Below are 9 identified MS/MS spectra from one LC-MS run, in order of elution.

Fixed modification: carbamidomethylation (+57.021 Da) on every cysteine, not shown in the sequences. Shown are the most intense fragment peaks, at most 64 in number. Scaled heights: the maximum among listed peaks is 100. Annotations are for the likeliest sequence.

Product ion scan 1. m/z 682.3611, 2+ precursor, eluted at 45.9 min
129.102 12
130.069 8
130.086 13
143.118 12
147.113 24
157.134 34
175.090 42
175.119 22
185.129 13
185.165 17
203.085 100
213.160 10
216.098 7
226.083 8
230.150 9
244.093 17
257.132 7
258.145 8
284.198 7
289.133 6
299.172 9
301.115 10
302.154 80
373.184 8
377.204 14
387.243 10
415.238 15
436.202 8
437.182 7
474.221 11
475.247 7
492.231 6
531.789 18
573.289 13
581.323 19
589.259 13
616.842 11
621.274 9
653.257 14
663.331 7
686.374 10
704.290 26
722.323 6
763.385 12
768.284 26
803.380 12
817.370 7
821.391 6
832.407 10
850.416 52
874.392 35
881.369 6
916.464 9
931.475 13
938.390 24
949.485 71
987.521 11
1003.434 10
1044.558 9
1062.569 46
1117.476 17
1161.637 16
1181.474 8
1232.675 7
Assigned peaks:
147.11 y1 +K
377.20 y3 +TE
492.23 y4 +D
621.27 y5 +E
763.39 y6 +K(+14.02)
850.42 y7 +S
949.49 y8 +V
475.25 y8²⁺
1062.57 y9 +I
531.79 y9²⁺
1161.64 y10 +V
581.32 y10²⁺
1232.68 y11 +A
616.84 y11²⁺
203.09 b2 +MA
302.15 b3 +V
415.24 b4 +I
987.52 b9
129.10 y1-H2O
130.09 y1-NH3
258.15 y2-H2O
474.22 y4-H2O
832.41 y7-H2O
931.48 y8-H2O
1044.56 y9-H2O
175.09 a2
387.24 a4
185.17 int. VI-CO
213.16 int. VI
230.15 int. SK(+14.02)
284.20 int. AVI
ID: MAVIVSK(+14.02)EDTEK, probability 0.90
Mods: methylation on K7
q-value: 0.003

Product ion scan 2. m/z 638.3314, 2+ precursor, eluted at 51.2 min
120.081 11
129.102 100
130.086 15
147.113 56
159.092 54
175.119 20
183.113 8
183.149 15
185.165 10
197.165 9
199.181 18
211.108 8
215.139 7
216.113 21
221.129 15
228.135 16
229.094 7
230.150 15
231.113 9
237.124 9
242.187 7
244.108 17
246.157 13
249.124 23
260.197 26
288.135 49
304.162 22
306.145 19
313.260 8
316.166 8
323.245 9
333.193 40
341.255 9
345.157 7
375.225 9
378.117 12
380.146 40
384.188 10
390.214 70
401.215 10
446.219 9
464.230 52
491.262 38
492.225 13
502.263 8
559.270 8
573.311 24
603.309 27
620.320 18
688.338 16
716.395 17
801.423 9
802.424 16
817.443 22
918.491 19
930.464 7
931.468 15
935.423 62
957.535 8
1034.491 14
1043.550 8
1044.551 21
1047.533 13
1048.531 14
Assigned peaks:
175.12 y1 +R
304.16 y2 +E
401.22 y3 +P
502.26 y4 +T
603.31 y5 +T
716.40 y6 +I
817.44 y7 +T
918.49 y8 +T
1047.53 y9 +E
228.14 b2 +LN
559.27 b5 +ETT
384.19 y3-NH3
211.11 b2-NH3
1048.53 y9 iso1
ID: LNETTITTPER via the M+1 peak, probability 0.99
Mods: none
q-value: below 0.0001

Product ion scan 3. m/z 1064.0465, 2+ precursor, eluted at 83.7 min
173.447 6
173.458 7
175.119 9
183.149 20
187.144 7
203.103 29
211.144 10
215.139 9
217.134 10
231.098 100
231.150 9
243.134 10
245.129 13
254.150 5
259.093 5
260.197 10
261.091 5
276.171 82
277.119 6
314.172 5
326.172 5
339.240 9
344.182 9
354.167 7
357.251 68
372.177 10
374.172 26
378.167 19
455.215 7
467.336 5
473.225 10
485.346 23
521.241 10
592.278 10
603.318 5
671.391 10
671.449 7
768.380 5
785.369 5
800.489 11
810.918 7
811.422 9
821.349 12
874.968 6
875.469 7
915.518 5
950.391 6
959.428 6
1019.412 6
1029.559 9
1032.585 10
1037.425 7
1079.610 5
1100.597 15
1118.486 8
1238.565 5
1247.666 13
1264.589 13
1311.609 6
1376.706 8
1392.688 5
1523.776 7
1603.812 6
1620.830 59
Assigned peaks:
260.20 y2 +IK
357.25 y3 +P
485.35 y4 +K
671.45 y6 +SV
800.49 y7 +E
915.52 y8 +D
1029.56 y9 +N
1100.60 y10 +A
1247.67 y11 +F
1376.71 y12 +E
1523.78 y13 +F
1620.83 y14 +P
810.92 y14²⁺
874.97 y15²⁺ +K
231.10 b2 +TE
378.17 b3 +F
603.32 b5 +KP
339.24 y3-H2O
467.34 y4-H2O
1603.81 y14-NH3
203.10 a2
183.15 int. PI-CO
211.14 int. PI
217.13 int. PF-CO
245.13 int. PF
276.17 int. FK
277.12 int. EF
374.17 int. PFE
521.24 int. PFEF
592.28 int. PFEFA
811.42 y14²⁺ iso1
875.47 y15²⁺ iso1
ID: TEFKPFEFANDESVKPIK via the M+1 peak, probability 0.99
Mods: none
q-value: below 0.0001

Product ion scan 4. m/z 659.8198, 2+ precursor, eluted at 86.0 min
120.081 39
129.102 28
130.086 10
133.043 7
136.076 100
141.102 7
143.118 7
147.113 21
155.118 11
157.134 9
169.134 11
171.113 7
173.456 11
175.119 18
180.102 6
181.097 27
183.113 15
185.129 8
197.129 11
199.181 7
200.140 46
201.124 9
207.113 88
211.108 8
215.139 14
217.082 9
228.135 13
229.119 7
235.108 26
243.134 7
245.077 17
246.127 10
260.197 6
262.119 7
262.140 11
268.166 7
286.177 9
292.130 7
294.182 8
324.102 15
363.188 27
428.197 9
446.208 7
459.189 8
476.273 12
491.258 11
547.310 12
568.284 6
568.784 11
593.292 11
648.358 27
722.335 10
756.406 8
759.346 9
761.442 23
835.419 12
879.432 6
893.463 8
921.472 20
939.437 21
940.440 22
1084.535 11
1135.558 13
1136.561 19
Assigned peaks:
147.11 y1 +K
262.14 y2 +D
363.19 y3 +T
476.27 y4 +I
547.31 y5 +A
648.36 y6 +T
761.44 y7 +I
921.47 y8 +C
1084.54 y9 +Y
235.11 b2 +SF
129.10 y1-H2O
130.09 y1-NH3
207.11 a2
157.13 int. AI-CO
185.13 int. AI
197.13 int. IT-H2O
215.14 int. IT
217.08 int. TD
268.17 int. ITA-H2O
286.18 int. ITA
324.10 int. YC
446.21 int. CITA
120.08 imm(F)
133.04 imm(C(cam))
136.08 imm(Y)
ID: SFYCITAITDK, probability 0.99
Mods: only the fixed ones
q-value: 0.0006
Specificity: one end was not made by the enzyme

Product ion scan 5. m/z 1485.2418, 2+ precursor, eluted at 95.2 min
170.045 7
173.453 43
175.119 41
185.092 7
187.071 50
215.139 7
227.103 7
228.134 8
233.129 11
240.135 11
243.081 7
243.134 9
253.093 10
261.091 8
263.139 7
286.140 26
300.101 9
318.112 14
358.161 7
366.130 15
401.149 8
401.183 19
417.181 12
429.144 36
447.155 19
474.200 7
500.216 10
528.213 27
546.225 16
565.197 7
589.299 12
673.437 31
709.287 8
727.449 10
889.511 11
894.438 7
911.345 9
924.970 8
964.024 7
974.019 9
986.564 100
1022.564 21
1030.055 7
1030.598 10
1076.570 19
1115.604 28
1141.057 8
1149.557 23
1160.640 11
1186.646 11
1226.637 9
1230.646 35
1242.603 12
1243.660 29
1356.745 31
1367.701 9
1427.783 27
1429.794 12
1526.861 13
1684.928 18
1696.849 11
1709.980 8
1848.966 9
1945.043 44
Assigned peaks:
175.12 y1 +R
673.44 y6
889.51 y8 +SE
986.56 y9 +P
1115.60 y10 +E
1243.66 y11 +Q
1356.75 y12 +L
1427.78 y13 +A
1526.86 y14 +V
1684.93 y16 +GT
1945.04 y18 +PY
261.09 b2 +EM
318.11 b3 +G
447.16 b4 +E
546.23 b5 +V
709.29 b6 +Y
911.35 b8 +SD
1226.64 y11-NH3
964.02 y18-H2O²⁺
243.08 b2-H2O
300.10 b3-H2O
429.14 b4-H2O
528.21 b5-H2O
185.09 int. PS
187.07 int. GE
215.14 int. TI
227.10 int. EP
263.14 int. VY
286.14 int. GEV
366.13 int. YSD
417.18 int. MGEV
589.30 int. PYGTVA
ID: EMGEVYSDLPYGTVALQEPSEGTIVKR via the M+1 peak, probability 0.99
Mods: none
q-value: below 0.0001

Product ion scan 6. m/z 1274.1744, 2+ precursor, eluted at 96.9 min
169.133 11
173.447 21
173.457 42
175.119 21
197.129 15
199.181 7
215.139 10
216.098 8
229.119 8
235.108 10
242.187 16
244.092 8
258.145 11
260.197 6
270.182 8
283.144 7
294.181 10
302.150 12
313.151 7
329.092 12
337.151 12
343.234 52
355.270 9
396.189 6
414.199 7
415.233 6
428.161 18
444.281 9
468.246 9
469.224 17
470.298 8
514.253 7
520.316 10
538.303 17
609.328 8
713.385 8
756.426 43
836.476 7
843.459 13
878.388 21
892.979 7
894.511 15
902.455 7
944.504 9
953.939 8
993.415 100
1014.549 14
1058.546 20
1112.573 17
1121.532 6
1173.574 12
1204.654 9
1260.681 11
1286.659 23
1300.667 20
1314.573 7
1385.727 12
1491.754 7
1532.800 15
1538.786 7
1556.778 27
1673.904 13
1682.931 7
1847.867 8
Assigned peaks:
343.23 y3 +PVK
444.28 y4 +T
756.43 y7 +PNT
843.46 y8 +S
944.50 y9 +T
1058.55 y10 +N
1173.57 y11 +D
1286.66 y12 +L
1385.73 y13 +V
1532.80 y14 +F
242.19 b2 +LK
355.27 b3 +L
470.30 b4 +D
713.39 b6 +EN
1014.55 b9 +STL
1260.68 b11 +FV
313.15 int. PNT
414.20 int. PNTT
ID: LKLDENSTLFVLDNTSPNTTPVK via the M+1 peak, probability 0.99
Mods: none
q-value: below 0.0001

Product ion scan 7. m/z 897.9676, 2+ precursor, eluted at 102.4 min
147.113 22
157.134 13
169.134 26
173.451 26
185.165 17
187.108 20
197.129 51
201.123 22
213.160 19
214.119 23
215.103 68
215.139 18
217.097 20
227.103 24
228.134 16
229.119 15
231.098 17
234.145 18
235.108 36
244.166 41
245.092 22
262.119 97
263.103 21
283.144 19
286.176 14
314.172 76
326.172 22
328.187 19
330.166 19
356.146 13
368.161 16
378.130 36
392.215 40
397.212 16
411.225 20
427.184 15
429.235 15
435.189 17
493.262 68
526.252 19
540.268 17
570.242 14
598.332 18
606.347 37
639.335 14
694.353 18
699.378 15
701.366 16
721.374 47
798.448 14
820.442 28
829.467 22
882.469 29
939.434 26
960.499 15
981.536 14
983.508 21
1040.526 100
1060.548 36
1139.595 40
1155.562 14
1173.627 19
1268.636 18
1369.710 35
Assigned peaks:
147.11 y1 +K
598.33 y5
699.38 y6 +T
798.45 y7 +V
1060.55 y9 +FD
1173.63 y10 +I
262.12 b2 +FN
245.09 b2-NH3
ID: FNYPVIFDVTHSVQK via the M+1 peak, probability 0.85
Mods: none

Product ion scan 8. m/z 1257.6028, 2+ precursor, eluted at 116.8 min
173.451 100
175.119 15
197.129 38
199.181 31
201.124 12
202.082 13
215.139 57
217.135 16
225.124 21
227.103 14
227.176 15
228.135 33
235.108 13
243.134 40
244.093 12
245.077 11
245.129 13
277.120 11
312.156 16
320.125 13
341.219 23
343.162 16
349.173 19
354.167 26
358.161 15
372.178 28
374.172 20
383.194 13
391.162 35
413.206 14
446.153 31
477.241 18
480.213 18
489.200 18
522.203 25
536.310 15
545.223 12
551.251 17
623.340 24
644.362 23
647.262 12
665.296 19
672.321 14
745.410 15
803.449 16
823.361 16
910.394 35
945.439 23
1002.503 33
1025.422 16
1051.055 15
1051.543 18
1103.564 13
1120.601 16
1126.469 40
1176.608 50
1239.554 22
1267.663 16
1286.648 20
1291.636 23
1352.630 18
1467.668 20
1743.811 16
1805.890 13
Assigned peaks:
349.17 y3 +SDK
480.21 y4 +M
551.25 y5 +A
665.30 y6 +N
823.36 y8 +GT
910.39 y9 +S
1025.42 y10 +D
1126.47 y11 +T
1239.55 y12 +L
1352.63 y13 +L
1467.67 y14 +D
1743.81 y16 +YI
227.18 b2 +LI
341.22 b3 +N
672.32 b6 +SED
199.18 a2
446.15 int. NSED
ID: LINSEDVYIDLLTDSGTNAMSDK, probability 0.99
Mods: none
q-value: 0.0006
Specificity: one end was not made by the enzyme

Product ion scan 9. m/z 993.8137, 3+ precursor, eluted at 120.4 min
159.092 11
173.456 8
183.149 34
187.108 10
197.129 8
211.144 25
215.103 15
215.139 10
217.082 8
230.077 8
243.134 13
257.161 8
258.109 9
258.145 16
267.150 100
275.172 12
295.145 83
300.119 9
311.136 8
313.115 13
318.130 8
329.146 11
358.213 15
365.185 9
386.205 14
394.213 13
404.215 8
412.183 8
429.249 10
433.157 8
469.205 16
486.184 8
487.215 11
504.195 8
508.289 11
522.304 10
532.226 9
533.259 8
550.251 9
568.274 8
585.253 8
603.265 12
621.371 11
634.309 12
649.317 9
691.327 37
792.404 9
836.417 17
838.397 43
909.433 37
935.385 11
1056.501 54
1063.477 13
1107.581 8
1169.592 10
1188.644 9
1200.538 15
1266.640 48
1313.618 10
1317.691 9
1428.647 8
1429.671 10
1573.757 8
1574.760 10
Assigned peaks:
365.19 y3 +SMK
329.15 y5²⁺ +EY
935.39 y7 +YD
1063.48 y8 +K
1200.54 y9 +H
1313.62 y10 +I
1428.65 y11 +D
295.15 b2 +FF
394.21 b3 +V
267.15 a2
300.12 int. DTT-H2O
318.13 int. DTT
433.16 int. DTTD
ID: FFVADTTDVIQEALDIHKYDEYSMK via the M+1 peak, probability 0.90
Mods: none
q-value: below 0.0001

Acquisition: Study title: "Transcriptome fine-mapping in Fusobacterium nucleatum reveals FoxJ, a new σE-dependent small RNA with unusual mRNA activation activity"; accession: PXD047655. Sample organism: Fusobacterium nucleatum subsp. nucleatum ATCC 23726. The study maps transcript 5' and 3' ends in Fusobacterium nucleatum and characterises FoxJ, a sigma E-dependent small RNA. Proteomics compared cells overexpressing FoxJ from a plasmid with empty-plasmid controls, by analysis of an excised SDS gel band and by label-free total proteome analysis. The sample: strain: ATCC 23726; material: cells; genome: NZ_CP028109.1. The peptides result from digestion with trypsin. The mass spectrometer used was Orbitrap Fusion, with HCD as the fragmentation method.